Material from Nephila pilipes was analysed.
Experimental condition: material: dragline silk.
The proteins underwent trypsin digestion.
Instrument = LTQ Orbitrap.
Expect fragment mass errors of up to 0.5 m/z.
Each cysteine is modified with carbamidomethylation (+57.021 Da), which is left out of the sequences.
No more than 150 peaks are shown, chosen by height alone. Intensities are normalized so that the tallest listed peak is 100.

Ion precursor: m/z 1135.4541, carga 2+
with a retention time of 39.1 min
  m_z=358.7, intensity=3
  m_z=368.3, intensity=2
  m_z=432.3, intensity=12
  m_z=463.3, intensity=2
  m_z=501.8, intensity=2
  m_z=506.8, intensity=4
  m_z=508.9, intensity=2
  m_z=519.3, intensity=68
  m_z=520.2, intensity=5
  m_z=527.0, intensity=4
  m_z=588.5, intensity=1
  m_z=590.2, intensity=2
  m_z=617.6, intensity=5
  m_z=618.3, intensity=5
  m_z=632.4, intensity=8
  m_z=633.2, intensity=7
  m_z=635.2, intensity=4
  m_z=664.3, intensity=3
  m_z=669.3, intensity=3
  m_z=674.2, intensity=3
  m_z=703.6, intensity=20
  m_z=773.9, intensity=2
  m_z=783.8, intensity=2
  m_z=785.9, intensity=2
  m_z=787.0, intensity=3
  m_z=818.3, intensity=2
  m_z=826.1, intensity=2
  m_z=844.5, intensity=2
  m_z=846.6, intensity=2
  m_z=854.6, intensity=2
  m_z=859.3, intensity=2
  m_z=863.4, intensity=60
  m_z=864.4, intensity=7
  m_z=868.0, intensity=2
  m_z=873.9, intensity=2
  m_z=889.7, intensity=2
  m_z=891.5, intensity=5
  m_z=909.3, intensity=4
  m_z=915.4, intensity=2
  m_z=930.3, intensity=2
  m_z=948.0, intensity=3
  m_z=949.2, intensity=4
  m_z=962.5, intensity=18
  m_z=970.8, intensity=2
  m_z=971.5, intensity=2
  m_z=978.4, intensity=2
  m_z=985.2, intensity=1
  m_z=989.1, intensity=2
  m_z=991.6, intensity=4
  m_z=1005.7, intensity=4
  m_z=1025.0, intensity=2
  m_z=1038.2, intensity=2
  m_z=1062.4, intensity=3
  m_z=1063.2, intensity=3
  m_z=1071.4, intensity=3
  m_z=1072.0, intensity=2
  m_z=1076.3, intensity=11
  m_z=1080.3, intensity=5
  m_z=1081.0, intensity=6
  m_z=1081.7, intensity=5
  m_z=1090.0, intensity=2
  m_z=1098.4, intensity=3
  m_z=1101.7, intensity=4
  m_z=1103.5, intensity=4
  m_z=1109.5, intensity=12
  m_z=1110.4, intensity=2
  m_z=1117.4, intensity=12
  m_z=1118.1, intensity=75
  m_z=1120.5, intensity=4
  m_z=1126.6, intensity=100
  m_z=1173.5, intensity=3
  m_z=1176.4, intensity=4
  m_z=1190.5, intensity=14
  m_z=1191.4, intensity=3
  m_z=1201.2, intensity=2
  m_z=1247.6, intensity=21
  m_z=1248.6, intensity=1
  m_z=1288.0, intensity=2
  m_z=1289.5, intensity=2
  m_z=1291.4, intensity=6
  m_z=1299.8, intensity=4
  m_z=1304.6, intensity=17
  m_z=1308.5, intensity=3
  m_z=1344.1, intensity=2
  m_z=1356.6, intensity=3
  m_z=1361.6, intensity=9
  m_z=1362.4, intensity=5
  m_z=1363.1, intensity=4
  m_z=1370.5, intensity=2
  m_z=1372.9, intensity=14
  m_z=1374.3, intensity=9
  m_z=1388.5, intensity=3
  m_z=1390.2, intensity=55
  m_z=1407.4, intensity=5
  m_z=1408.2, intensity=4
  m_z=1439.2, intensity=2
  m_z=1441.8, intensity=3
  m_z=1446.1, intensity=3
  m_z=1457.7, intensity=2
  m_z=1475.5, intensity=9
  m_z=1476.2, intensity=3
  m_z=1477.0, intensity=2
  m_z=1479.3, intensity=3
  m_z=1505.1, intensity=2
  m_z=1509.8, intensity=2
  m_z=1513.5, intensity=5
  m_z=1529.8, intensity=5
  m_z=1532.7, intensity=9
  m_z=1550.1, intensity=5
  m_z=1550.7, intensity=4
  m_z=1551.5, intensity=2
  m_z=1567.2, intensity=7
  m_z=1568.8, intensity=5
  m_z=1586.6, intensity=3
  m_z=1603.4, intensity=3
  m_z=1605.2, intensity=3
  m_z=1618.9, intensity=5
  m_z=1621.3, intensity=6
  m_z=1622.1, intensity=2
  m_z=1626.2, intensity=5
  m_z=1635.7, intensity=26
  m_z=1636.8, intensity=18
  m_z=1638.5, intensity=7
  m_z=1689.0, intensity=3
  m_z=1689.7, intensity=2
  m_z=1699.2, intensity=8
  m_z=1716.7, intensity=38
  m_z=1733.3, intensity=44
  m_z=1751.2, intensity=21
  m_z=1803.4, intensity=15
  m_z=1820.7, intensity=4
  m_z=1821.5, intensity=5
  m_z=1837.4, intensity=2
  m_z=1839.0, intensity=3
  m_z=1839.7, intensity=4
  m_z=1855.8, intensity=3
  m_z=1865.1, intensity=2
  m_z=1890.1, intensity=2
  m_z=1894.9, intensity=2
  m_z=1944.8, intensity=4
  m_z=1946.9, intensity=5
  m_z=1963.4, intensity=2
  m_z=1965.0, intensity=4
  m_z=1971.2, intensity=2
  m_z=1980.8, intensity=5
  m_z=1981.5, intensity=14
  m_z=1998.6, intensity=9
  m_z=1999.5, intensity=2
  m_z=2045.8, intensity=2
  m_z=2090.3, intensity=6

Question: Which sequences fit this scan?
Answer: QCSCVCNGGGGGNVCAISCPR
Conf.: secure, 99%

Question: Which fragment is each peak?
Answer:
m/z 1126.6: precursor-H2O++
m/z 519.3: y_4
m/z 863.4: y_7
m/z 1716.7: y_17-H2O
m/z 1635.7: y_16
m/z 1247.6: y_12
m/z 703.6: y_6
m/z 1636.8: y_16 13C
m/z 962.5: y_8
m/z 1304.6: y_13
m/z 1981.5: y_19 or b_19-NH3
m/z 1190.5: y_11
m/z 1109.5: a_11
m/z 432.3: y_3
m/z 1076.3: y_9
m/z 1998.6: b_19
m/z 1475.5: y_15
m/z 1361.6: y_14
m/z 632.4: y_5
m/z 864.4: y_7 13C
m/z 1638.5: b_16
m/z 1291.4: b_13-NH3
m/z 1980.8: b_19-H2O
m/z 1407.4: b_14
m/z 618.3: b_5-NH3
m/z 520.2: y_4 13C
m/z 1080.3: b_10
m/z 635.2: b_5
m/z 1408.2: b_14 13C
m/z 1176.4: b_12-H2O
m/z 949.2: b_8-NH3
m/z 909.3: b_7
m/z 1820.7: b_18-H2O
m/z 1308.5: b_13
m/z 1191.4: y_11 13C
m/z 1173.5: y_11-NH3
m/z 1999.5: b_19 13C
m/z 1248.6: y_12 13C

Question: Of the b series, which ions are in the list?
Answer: b5, b7, b10, b13, b14, b16 and b19.

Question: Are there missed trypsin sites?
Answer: No missed cleavages.